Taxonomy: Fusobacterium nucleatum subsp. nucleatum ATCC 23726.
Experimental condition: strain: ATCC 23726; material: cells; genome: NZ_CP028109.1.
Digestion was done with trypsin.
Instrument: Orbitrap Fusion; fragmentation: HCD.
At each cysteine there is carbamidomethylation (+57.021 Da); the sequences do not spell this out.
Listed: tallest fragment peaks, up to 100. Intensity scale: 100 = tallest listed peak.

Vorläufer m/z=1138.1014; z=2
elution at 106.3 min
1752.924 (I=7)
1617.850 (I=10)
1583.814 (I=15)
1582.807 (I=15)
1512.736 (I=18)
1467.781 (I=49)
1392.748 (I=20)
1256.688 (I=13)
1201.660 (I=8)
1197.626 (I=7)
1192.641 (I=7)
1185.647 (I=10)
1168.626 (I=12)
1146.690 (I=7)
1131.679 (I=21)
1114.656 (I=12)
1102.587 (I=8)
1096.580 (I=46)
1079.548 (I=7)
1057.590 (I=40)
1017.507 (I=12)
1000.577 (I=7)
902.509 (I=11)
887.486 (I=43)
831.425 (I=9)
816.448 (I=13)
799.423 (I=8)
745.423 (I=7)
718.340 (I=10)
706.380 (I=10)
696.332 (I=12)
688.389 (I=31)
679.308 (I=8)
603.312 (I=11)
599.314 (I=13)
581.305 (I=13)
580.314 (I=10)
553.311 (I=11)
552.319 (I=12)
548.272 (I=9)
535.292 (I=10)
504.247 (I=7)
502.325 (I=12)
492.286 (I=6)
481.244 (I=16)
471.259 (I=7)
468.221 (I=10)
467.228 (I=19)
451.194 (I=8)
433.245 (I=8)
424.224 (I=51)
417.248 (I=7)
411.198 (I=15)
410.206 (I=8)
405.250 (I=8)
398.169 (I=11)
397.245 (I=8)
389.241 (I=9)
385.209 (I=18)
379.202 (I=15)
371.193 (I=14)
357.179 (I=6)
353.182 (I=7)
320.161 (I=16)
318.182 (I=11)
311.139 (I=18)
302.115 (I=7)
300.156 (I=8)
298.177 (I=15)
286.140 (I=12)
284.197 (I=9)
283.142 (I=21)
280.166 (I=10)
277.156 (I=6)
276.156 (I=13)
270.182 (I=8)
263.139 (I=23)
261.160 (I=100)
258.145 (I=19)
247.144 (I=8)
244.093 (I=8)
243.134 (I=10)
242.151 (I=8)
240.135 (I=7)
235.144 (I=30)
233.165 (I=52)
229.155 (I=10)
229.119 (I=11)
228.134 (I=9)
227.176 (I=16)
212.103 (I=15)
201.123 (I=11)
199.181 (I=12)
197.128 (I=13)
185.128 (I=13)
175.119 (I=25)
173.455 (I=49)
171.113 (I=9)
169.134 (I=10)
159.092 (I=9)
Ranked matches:
- LFYVGIDPNAQGIAQGELIEK - 99%
Modified residues: none
Formula: C104H163N25O32
Theoretical neutral mass: 2274.1896 Da
Precursor error: -0.6 ppm
Cleavages seen: 16 of 20
Protein: D-galactose/methyl-galactoside binding periplasmic protein MglB (mglB, D5RD12)
Position in protein: 140-160
Taxon: Fusobacterium nucleatum
Annotation:
261.160,b2
233.165,a2
424.224,b3
1467.781,y14
887.486,y8
1057.590,y10
688.389,y6
283.142,int(PNA)
258.145,y2-H2O
467.228,int(FYVG)
385.209,int(VGID)
320.161,int(YVG)
1583.814,y15 13C
411.198,int(PNAQ)
1582.807,y15
276.156,y2
1256.688,y12
581.305,int(PNAQGI)
816.448,y7
1168.626,y11-NH3
502.325,y4
552.319,a5
286.140,int(GID)
398.169,int(DPNA)
468.221,int(PNAQG)
580.314,b5
1185.647,y11
389.241,y3
242.151,int(GIA)
300.156,int(GEL)
270.182,int(VGI)
410.206,int(FYV)
433.245,int(YVGI)
799.423,y7-NH3
1752.924,y17
1000.577,y9